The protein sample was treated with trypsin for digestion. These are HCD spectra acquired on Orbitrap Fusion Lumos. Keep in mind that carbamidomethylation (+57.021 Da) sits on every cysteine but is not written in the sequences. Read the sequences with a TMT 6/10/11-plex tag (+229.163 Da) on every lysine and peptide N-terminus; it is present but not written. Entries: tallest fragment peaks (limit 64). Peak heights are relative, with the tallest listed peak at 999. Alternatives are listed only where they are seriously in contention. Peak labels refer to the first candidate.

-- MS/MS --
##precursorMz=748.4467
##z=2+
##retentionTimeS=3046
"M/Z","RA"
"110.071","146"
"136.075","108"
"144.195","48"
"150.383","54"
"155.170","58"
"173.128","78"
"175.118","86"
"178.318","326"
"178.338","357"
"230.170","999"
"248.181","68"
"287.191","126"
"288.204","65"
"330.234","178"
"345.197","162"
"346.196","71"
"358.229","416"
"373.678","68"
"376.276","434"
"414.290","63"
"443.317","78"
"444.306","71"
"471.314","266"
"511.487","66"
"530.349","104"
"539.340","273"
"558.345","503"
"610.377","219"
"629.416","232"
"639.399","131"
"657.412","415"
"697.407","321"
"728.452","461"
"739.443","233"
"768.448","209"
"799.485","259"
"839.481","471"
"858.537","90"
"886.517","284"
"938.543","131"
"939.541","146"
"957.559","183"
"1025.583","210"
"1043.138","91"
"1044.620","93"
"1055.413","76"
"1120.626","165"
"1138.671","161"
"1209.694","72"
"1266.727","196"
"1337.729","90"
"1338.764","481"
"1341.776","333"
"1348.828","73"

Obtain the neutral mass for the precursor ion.
Take the m/z, subtract 1.00728, multiply what remains by 2, and you get 1494.879 Da.

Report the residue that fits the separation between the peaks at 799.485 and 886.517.
Gap: 87.032 | Match: serine (S) | Residue mass: 87.032

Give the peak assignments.
376.276 = y(1) +K; 539.340 = y(2) +Y; 610.377 = y(3) +A; 697.407 = y(4) +S; 768.448 = y(5) +A; 839.481 = y(6) +A; 938.543 = y(7) +V; 1025.583 = y(8) +S; 1138.671 = y(9) +L; 1209.694 = y(10) +A; 287.191 = b(1) +G; 358.229 = b(2) +A; 471.314 = b(3) +L; 558.345 = b(4) +S; 657.412 = b(5) +V; 728.452 = b(6) +A; 799.485 = b(7) +A; 886.517 = b(8) +S; 957.559 = b(9) +A; 1120.626 = b(10) +Y; 639.399 = b(5)-H2O; 939.541 = b(9)-H2O; 330.234 = a(2); 443.317 = a(3); 530.349 = a(4); 629.416 = a(5); 739.443 = prec-H2O++; 136.075 = Y immonium; 230.170 = intact tag

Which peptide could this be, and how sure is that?
GALSVAASAYK (very high)

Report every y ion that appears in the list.
y1, y2, y3, y4, y5, y6, y7, y8, y9 and y10.

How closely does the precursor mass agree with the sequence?
Theoretical m/z = 748.4479, thus error = -1.6 ppm.

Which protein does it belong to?
Next to BRCA1 gene 1 protein (NBR1, Q14596), residues 888 to 898.